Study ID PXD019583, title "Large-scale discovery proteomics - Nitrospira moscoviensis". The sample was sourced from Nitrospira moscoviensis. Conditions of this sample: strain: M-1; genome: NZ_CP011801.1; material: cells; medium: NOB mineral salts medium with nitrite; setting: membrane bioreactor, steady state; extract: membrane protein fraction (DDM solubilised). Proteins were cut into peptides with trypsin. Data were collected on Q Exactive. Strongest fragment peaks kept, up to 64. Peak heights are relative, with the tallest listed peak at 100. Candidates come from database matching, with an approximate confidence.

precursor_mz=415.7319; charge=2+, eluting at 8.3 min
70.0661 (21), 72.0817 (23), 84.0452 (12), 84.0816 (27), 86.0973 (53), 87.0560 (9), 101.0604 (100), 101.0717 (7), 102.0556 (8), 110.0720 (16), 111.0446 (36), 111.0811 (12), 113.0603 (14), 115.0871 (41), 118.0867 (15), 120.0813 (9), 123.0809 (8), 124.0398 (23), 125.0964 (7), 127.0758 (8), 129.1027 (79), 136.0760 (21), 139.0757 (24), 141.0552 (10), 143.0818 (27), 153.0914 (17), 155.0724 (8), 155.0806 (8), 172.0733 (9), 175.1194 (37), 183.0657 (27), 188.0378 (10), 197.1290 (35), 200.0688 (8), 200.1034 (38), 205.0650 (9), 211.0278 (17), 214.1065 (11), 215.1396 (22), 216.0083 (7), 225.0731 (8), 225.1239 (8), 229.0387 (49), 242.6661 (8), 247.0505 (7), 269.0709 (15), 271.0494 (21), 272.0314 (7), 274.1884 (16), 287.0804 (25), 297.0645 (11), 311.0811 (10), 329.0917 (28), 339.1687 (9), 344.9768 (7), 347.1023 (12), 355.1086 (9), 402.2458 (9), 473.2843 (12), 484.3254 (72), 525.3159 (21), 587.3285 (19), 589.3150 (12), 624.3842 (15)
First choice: AAGM[Oxidation]PLVR (confidence 99%)
Modifications: oxidation on M4
Elemental formula: C35H63N11O10S
Matched intensity: 27%
Bonds covered: 5 of 7
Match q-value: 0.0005
Taxon: Nitrospira moscoviensis
Observed mass: 829.449 Da
Order not shown by the fragments: P5-L6
Matched peaks: 70.07 (imm P), 72.08 (imm V), 86.10 (imm L/I), 115.09 (a2), 143.08 (b2), 175.12 (y1), 200.10 (b3), 242.67 (y4++), 274.19 (y2), 484.33 (y4), 624.38 (y6-CH4SO)